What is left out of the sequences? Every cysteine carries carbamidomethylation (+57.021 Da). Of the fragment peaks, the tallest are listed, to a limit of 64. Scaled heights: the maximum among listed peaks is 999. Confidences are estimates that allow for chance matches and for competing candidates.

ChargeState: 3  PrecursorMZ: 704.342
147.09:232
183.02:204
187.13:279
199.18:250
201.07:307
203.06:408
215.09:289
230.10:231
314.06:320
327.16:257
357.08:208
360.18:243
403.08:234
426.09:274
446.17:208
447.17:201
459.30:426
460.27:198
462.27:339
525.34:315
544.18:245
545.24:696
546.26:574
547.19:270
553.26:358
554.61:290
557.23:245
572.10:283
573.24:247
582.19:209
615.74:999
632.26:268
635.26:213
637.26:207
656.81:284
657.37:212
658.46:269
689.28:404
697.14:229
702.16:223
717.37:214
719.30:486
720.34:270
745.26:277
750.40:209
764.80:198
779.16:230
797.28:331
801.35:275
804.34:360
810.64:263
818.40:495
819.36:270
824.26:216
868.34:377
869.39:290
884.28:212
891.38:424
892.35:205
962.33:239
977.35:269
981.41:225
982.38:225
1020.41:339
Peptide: KSFVQEVSDEASDDDKAIK
Confidence in the match: 99%
Monoisotopic mass: 2110.0066 Da
Species: Trichodesmium erythraeum
Annotation: b7 = 818.40, b6 = 719.30, y4 = 459.30, y8 = 891.38, y6 = 689.28, y7 = 804.34, b9 = 1020.41, b4 = 462.27, b7-17 = 801.35, b7 13C = 819.36, b6 13C = 720.34, y5-17 = 557.23, b6^2 = 360.18, y9 = 962.33, y1 = 147.09, y4^2 = 230.10, y8^2 = 446.17, y8 13C = 892.35

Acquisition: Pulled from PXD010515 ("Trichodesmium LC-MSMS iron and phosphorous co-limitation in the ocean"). The biological material was derived from Trichodesmium erythraeum IMS101. Conditions of this sample: strain: IMS101. Proteins were digested with trypsin. The mass spectrometer was Orbitrap Fusion. Expect fragment mass errors of up to 0.5 m/z.